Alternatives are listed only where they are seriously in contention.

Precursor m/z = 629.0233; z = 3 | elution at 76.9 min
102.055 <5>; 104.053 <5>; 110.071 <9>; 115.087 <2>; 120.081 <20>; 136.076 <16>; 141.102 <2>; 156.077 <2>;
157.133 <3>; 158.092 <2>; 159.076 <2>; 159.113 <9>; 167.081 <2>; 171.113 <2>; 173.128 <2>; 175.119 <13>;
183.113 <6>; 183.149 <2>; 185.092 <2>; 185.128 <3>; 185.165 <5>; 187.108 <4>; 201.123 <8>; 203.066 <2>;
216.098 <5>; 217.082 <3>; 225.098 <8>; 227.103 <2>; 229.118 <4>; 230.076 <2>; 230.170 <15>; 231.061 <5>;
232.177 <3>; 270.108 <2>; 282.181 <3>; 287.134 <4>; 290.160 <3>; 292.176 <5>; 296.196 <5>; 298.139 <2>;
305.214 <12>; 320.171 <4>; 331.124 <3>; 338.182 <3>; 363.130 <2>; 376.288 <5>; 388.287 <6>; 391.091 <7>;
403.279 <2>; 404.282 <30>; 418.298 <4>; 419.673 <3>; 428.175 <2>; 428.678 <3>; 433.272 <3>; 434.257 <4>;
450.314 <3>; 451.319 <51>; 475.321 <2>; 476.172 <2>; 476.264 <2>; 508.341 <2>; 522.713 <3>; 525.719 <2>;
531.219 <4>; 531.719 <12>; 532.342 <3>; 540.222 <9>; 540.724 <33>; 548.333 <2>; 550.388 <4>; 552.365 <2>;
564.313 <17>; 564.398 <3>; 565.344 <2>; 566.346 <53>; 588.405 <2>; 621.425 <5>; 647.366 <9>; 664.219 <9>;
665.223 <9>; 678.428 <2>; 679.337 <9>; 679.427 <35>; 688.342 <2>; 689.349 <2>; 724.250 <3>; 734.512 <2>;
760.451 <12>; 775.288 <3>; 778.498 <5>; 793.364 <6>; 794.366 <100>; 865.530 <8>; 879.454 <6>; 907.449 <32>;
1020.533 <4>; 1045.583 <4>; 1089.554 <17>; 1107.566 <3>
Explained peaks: y1 = 451.319 | y2 = 566.346 | y3 = 679.427 | y4 = 778.498 | y5 = 865.530 | y5++ = 433.272 | b1 = 404.282 | b2 = 564.313 | b3 = 679.337 | b4 = 794.366 | b5 = 907.449 | b6 = 1020.533 | b7 = 1107.566 | y2-H2O = 548.333 | b7-H2O = 1089.554 | a1 = 376.288 | a5 = 879.454 | int. SV-CO = 159.113 | int. LS-CO = 173.128 | int. LS-H2O = 183.113 | int. SV = 187.108 | int. LS = 201.123 | int. N(+0.98)D-CO = 203.066 | int. DI = 229.118 | int. N(+0.98)D = 231.061 | int. C(+57.02)N(+0.98)D = 391.091 | intact tag = 305.214
Ranking:
  (+304.21)-VC(+57.02)N(+0.98)DILSVIDK(+304.21) | secure, 99%
Mods: a TMTpro tag on the N-terminus, carbamidomethylation on C2, deamidation on N3 and a TMTpro tag on K11 | Elemental formula: C70[13C]14H143N15[15N]4O26S | Precursor error: -2.3 ppm | Explained intensity: 55% | Observed mass: 1884.048 Da | Residues the ladder does not order: none

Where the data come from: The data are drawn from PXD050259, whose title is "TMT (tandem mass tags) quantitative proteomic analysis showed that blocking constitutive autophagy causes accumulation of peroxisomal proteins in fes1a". The sample material stems from Arabidopsis thaliana. The protease used was trypsin. Acquisition: HCD on Q Exactive HF.